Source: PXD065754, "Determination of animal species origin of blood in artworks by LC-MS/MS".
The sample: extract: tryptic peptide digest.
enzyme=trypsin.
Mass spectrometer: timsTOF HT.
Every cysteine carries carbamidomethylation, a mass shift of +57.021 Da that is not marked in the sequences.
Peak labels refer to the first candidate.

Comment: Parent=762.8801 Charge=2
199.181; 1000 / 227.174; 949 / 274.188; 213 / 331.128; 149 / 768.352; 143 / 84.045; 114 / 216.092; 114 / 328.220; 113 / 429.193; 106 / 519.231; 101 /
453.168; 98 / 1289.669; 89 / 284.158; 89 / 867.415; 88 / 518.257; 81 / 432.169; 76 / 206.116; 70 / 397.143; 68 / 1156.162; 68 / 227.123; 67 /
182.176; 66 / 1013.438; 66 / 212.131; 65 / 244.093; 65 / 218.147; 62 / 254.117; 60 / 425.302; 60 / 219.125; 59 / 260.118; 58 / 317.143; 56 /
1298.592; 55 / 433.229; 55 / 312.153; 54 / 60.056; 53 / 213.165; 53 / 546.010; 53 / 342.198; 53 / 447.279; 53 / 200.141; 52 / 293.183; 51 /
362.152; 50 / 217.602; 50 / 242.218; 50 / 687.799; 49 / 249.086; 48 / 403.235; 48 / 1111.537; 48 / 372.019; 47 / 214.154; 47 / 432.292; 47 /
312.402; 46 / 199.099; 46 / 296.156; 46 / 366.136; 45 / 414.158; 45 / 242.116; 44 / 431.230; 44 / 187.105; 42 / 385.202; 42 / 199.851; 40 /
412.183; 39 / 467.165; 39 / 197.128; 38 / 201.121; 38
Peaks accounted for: 274.188 y2+, 403.235 y3+, 518.257 y4+, 768.352 y6+, 867.415 y7+, 1298.592 y11+, 227.174 b2+, 328.220 b3+, 199.181 a2+, 244.093 internal-QD, 317.143 internal-TSQ, 432.169 internal-TSQD, 84.045 imm E-H2O
Best match: LLTSQDVSYDEVR
Conf.: confident, 99%
Lower-ranked matches: nothing close
Modifications: none; Elemental formula: C65H105N17O25; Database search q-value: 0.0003; From protein: Spectrin beta chain (SPTB, A0ABI8ABE0); Location: 1294-1306; Measured neutral mass: 1523.746 Da; Order taken from the database: S4-D6, S8-Y9, V12-R13